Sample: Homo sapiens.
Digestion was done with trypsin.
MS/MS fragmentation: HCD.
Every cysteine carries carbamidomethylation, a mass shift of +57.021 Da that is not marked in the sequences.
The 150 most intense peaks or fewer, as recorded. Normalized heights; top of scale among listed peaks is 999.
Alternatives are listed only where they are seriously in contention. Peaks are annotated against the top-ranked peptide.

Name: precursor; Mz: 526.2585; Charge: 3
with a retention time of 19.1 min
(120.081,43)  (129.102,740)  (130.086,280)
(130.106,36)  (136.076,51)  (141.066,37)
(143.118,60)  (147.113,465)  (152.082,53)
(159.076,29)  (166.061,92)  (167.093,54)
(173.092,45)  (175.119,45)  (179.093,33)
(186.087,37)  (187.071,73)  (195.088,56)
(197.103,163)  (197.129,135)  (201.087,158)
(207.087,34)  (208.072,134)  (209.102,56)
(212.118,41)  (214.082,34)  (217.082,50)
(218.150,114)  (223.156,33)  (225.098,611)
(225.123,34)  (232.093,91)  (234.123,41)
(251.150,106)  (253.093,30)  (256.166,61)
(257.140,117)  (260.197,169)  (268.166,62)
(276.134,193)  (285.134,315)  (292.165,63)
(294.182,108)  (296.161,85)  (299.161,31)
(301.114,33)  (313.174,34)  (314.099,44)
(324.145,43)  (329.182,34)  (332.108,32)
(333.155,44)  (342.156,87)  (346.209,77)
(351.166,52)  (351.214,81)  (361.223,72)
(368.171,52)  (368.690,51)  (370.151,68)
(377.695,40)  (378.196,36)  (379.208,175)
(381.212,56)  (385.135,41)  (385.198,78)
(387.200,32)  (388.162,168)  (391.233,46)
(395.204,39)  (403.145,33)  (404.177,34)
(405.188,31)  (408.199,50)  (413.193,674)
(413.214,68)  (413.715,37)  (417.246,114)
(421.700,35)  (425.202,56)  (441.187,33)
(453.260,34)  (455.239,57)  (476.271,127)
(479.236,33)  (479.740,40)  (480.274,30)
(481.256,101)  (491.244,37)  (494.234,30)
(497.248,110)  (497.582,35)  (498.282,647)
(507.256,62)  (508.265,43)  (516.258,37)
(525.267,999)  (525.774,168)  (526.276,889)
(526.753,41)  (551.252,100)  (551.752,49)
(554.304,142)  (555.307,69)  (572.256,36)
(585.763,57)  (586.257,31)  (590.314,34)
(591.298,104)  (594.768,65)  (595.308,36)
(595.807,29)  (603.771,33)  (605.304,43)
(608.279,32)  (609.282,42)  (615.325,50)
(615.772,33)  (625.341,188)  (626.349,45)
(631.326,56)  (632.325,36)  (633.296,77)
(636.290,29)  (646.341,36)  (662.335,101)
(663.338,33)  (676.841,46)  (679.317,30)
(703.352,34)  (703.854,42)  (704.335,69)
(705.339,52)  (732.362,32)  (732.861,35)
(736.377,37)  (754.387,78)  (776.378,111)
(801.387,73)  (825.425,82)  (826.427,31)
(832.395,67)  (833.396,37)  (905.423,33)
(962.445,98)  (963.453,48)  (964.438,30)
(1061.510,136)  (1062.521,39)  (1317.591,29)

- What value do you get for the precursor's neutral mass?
  Multiplying (m/z − 1.00728) by 3 gives a neutral mass of 1575.754 Da.

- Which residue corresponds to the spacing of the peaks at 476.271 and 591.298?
  The gap comes to 115.027. The residue that fits is aspartate (D), residue mass 115.027.

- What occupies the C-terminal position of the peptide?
  Lysine, i.e. K.

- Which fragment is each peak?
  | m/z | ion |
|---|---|
| 147.11 | y1 +K |
| 260.20 | y2 +I |
| 476.27 | y4 +SQ(deam) |
| 591.30 | y5 +D |
| 662.34 | y6 +A |
| 776.38 | y7 +N |
| 905.42 | y8 +E |
| 962.45 | y9 +G |
| 1061.51 | y10 +V |
| 595.31 | y11^2 +K |
| 676.84 | y12^2 +Y |
| 497.25 | y13^3 +H |
| 225.10 | b2 +SH |
| 388.16 | b3 +Y |
| 516.26 | b4 +K |
| 615.33 | b5 +V |
| 801.39 | b7 +GE |
| 551.25 | b10^2 +NAD |
| 594.77 | b11^2 +S |
| 129.10 | y1-H2O |
| 130.09 | y1-NH3 |
| 207.09 | b2-H2O |
| 370.15 | b3-H2O |
| 299.16 | b5-H2O^2 |
| 585.76 | b11-H2O^2 |
| 586.26 | b11-NH3^2 |
| 197.10 | a2 |
| 301.11 | int GEN |
| 314.10 | int DSQ(deam)-H2O |
| 332.11 | int DSQ(deam) |
| 391.23 | int YKV |
| 403.15 | int ADSQ(deam) |
| 136.08 | Imm-Y |
| 130.11 | y1-H2O 13C |
| 497.58 | y13^3 13C |
| 551.75 | b10^2 13C |
| 595.81 | y11^2 13C |
| 663.34 | y6 13C |
| 963.45 | y9 13C |
| 1062.52 | y10 13C |

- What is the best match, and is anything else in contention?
  SHYKVGENADSQ(deam)IK - confident, 99%